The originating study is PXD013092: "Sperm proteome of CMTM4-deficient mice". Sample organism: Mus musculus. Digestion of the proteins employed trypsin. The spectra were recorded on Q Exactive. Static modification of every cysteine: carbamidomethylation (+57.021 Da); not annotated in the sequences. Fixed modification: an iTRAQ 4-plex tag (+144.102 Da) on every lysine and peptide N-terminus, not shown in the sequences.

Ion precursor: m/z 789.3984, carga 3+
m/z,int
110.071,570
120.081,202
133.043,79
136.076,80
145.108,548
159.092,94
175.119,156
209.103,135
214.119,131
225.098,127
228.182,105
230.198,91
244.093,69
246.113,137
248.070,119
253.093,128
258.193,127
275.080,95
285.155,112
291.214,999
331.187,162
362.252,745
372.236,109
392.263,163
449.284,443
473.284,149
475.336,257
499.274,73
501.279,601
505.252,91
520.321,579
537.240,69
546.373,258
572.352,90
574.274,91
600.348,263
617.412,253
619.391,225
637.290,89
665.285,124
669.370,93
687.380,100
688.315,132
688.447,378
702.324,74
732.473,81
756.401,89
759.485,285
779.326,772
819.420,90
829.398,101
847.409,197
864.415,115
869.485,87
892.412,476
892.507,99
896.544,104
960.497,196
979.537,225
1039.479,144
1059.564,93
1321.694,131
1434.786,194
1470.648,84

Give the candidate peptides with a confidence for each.
WSSCNIFSTQDHAAAAIAK (99%)

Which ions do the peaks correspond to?
291.214 = y1, 362.252 = y2, 475.336 = y3, 546.373 = y4, 617.412 = y5, 688.447 = y6, 759.485 = y7, 896.544 = y8, 331.187 = b1, 505.252 = b3, 665.285 = b4, 779.326 = b5, 892.412 = b6, 1039.479 = b7, 1470.648 = b11, 637.290 = a4, 864.415 = a6, 209.103 = HA internal, 214.119 = AAA internal, 225.098 = DH-28 internal, 244.093 = QD internal, 248.070 = SC internal, 253.093 = DH internal, 275.080 = CN internal, 285.155 = AAAA internal, 110.071 = imm(H), 120.081 = imm(F), 133.043 = imm(C(cam)), 159.092 = imm(W), 145.108 = cleaved tag

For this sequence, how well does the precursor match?
Compared with the calculated m/z (789.3982), the error amounts to +0.2 ppm.

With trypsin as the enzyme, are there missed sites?
Missed cleavages: none.

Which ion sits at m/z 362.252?
At m/z 362.252: y2, corresponding to the last 2 residues (AK), charge 1+.